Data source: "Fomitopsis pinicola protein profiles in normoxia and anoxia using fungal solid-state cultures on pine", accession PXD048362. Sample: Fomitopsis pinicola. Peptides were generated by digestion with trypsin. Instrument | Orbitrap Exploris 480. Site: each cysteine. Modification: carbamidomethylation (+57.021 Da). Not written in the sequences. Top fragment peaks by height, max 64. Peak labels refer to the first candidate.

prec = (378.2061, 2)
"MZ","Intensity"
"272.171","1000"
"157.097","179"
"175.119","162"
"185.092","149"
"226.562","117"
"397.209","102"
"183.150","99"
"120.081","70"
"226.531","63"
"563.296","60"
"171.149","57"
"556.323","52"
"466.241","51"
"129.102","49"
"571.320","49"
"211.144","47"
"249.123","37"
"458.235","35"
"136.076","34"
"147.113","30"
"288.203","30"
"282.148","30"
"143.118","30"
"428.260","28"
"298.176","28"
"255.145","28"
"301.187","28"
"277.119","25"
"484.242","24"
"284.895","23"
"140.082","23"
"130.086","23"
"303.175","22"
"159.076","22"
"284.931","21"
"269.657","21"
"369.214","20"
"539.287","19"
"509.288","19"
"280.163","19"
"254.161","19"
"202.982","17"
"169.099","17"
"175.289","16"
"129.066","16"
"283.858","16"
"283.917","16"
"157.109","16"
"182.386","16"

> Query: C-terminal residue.
R, arginine.

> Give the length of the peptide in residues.
Its length is 7 residues.

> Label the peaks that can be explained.
y1+ +R	175.119
y2+ +P	272.171
y4+ +AD	458.235
y5+ +I	571.320
b2+ +SP	185.092
b3+ +I	298.176
b4+ +A	369.214
b5+ +D	484.242
y1-H2O+	157.109
y2-H2O+	254.161
y2-NH3+	255.145
b3-H2O+	280.163
a2+	157.097
PI-CO internal	183.150
PI internal	211.144
PIAD internal	397.209

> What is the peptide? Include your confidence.
SPIADPR (0.95)

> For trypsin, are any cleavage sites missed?
The peptide contains none.

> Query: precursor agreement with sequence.
The m/z calculates to 378.2060, so the error is +0.4 ppm.

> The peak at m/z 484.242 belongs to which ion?
m/z 484.242 is labelled b5+, which refers to the first 5 residues (SPIAD), charge 1+.